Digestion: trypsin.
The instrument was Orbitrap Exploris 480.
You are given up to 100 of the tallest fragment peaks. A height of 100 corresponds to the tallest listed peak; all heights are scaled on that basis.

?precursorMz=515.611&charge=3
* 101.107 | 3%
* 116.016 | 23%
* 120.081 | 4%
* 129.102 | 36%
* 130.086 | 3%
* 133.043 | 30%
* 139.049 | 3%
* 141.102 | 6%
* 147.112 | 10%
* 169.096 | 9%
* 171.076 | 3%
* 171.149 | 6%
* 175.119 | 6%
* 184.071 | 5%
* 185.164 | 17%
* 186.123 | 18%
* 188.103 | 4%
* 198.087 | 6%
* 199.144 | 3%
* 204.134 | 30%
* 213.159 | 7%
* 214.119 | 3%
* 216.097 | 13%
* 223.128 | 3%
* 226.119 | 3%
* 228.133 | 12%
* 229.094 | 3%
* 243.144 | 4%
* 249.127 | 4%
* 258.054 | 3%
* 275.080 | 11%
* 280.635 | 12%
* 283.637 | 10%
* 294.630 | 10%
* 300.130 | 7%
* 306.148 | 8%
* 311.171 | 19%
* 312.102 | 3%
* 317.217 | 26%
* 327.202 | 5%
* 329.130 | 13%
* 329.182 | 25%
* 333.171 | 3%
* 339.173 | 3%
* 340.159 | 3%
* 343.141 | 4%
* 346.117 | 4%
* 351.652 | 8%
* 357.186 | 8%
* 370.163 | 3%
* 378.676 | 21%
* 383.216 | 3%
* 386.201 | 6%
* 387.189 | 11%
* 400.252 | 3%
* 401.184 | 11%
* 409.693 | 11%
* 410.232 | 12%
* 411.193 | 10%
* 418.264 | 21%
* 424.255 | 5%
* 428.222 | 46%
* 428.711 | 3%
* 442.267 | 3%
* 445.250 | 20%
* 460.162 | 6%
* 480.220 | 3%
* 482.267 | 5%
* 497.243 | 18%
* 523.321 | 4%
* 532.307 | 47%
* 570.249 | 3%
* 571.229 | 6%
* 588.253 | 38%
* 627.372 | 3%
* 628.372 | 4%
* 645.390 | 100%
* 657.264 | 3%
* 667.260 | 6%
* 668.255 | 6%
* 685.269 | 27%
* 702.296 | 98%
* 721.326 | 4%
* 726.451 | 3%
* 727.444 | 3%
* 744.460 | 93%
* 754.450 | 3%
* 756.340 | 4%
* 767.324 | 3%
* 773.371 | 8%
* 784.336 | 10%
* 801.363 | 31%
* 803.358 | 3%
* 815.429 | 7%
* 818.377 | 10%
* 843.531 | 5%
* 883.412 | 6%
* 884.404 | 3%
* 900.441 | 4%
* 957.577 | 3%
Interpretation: KNGGAC[+57.0215]NVVINTLGK
Confidence: firm
PTMs: carbamidomethylation on C6
Elemental formula: C64H113N21O21S
Explained intensity: 75%
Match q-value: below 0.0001
Neutral mass: 1543.811 Da
Peak annotations:
147.11  y1 +K
204.13  y2 +G
317.22  y3 +L
418.26  y4 +T
532.31  y5 +N
645.39  y6 +I
744.46  y7 +V
843.53  y8 +V
957.58  y9 +N
243.14  b2 +KN
357.19  b4 +GG
428.22  b5 +A
588.25  b6 +C[+57.0215]
294.63  b6²⁺
702.30  b7 +N
351.65  b7²⁺
801.36  b8 +V
401.18  b8²⁺
900.44  b9 +V
129.10  y1-H2O
130.09  y1-NH3
186.12  y2-H2O
400.25  y4-H2O
726.45  y7-H2O
226.12  b2-NH3
339.17  b4-H2O
340.16  b4-NH3
411.19  b5-NH3
570.25  b6-H2O
571.23  b6-NH3
685.27  b7-NH3
343.14  b7-NH3²⁺
784.34  b8-NH3
883.41  b9-NH3
101.11  a1
773.37  a8
171.15  internal VV-CO
185.16  internal VI-CO
188.10  internal NT-CO
198.09  internal NT-H2O
199.14  internal VV
213.16  internal VI
214.12  internal NV
216.10  internal NT
228.13  internal IN
229.09  internal NGG
275.08  internal C[+57.0215]N
300.13  internal NGGA
311.17  internal INT-H2O
327.20  internal VIN
329.18  internal INT
346.12  internal AC[+57.0215]N
386.20  internal NTLG
442.27  internal INTL
133.04  imm C(cam)